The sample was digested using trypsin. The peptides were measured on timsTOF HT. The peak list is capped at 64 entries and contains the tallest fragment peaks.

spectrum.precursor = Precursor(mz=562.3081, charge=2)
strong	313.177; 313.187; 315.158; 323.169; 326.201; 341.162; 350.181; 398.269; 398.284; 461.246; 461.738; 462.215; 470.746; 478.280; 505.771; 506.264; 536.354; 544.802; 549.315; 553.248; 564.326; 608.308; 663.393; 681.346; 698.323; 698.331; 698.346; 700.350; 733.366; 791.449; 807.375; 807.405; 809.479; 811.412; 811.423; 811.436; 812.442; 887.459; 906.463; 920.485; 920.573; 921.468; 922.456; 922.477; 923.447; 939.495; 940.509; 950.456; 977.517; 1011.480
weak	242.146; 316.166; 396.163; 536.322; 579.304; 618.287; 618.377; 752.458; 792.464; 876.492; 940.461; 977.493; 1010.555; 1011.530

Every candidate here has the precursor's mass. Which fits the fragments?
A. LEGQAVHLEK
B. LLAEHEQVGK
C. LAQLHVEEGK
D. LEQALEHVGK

C, sequence LAQLHVEEGK. Series b and y, matched ions: 3 for A, 3 for B, 9 for C and 3 for D.

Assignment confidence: secure, 99%
Matched peaks: [(462.215, "y4"), (698.346, "y6"), (811.436, "y7"), (939.495, "y8"), (505.771, "y9++"), (313.187, "b3"), (791.449, "b7"), (920.485, "b8"), (977.517, "b9"), (341.162, "y6-NH3++"), (921.468, "y8-H2O"), (922.456, "y8-NH3"), (461.246, "y8-H2O++"), (461.738, "y8-NH3++"), (478.280, "internal-QLHV")]